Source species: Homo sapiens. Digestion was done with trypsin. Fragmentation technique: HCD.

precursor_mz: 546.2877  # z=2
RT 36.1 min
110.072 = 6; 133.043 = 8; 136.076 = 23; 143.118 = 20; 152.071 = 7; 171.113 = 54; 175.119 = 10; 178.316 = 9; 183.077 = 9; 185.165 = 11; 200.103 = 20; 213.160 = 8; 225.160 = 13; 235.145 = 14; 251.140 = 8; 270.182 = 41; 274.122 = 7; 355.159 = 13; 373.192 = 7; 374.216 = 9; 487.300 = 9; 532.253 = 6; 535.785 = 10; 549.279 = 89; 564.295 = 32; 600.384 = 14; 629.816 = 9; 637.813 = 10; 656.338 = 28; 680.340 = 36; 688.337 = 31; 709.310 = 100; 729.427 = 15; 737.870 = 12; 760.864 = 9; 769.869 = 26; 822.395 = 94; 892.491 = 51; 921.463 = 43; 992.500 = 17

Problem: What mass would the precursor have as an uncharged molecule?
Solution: That works out to 1090.561 Da: (m/z − 1.00728) × 2.

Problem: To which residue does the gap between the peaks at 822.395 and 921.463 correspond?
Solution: Between the peaks lies a gap of 99.068, matching valine (V), for which the residue mass is 99.068.

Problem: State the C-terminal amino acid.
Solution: Arginine, symbol R.

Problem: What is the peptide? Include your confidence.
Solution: {"VAVLC[Carbamidomethyl]PYNR": "very high"}

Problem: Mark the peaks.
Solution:
m/z 133.043: C(cam) immonium
m/z 136.076: Y immonium
m/z 143.118: a2+
m/z 171.113: b2+
m/z 175.119: y1+
m/z 185.165: VL-CO internal
m/z 213.160: VL internal
m/z 270.182: b3+
m/z 274.122: LC[Carbamidomethyl] internal
m/z 355.159: y5++
m/z 373.192: VLC[Carbamidomethyl] internal
m/z 532.253: y4-NH3+
m/z 549.279: y4+
m/z 709.310: y5+
m/z 822.395: y6+
m/z 921.463: y7+
m/z 992.500: y8+

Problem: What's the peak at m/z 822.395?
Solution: Assignment for m/z 822.395: y6+, i.e. the last 6 residues (LCPYNR), charge 1+.

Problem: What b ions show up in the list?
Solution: b2 and b3.

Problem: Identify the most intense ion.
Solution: The identity of the m/z 709.310 peak is y5+: the last 5 residues (CPYNR), charge 1+.